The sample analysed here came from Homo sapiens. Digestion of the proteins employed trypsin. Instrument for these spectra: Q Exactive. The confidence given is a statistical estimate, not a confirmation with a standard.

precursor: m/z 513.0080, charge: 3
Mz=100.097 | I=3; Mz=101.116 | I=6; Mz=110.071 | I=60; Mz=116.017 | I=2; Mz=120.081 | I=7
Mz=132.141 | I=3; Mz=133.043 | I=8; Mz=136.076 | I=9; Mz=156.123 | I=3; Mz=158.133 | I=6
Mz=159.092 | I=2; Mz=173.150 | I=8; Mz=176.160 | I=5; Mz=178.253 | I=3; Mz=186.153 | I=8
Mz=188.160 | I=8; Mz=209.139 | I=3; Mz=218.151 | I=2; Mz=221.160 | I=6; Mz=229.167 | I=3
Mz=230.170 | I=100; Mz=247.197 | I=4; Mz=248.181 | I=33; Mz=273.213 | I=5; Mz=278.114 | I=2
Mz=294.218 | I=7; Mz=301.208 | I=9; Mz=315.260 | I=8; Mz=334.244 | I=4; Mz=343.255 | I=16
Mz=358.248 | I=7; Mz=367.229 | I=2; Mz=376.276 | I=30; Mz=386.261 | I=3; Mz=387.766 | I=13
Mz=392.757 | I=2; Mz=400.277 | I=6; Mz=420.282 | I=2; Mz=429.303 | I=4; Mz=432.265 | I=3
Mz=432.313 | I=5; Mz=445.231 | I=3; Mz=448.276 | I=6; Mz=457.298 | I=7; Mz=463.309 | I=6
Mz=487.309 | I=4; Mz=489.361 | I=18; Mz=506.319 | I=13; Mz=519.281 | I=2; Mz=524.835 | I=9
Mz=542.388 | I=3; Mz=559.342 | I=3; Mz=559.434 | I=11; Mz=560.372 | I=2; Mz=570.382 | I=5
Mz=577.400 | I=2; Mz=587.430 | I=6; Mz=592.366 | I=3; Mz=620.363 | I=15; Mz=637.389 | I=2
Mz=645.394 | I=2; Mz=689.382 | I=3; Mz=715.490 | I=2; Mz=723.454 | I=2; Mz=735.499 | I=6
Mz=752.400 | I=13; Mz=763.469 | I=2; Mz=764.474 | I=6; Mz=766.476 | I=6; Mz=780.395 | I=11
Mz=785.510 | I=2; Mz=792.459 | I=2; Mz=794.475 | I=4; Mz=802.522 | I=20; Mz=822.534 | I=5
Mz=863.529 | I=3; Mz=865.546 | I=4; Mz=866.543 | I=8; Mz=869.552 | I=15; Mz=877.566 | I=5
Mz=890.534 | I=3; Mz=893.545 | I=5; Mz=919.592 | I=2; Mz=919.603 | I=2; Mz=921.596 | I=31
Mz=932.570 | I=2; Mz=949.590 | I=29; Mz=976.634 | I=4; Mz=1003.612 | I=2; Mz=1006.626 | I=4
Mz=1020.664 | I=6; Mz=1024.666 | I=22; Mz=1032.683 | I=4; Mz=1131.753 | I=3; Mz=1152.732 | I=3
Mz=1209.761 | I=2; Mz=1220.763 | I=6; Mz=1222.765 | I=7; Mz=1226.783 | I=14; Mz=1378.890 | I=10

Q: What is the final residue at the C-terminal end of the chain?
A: That is lysine (K).

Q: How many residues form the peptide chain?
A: A total of 7 residues.

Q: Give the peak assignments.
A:
376.276: y1 +K(tmt)
489.361: y2 +L
735.499: y4 +FV
822.534: y5 +S
587.430: b1 +(tmt)-K(tmt)
294.218: b1++
715.490: b2 +Q
358.248: b2++
802.522: b3 +S
949.590: b4 +F
524.835: b5++ +V
392.757: b3-H2O++
932.570: b4-NH3
559.434: a1
921.596: a4
120.081: immonium F
230.170: intact tag

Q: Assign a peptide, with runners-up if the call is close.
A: (tmt)-K(tmt)QSFVLK(tmt)
Confidence: almost certain, 98%

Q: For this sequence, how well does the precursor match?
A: The theoretical m/z is 513.0075, which gives an error of +0.9 ppm.

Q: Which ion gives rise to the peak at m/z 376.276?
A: m/z 376.276 = y1; the last residue (K), charge 1+.

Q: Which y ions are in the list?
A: y1, y2, y4 and y5.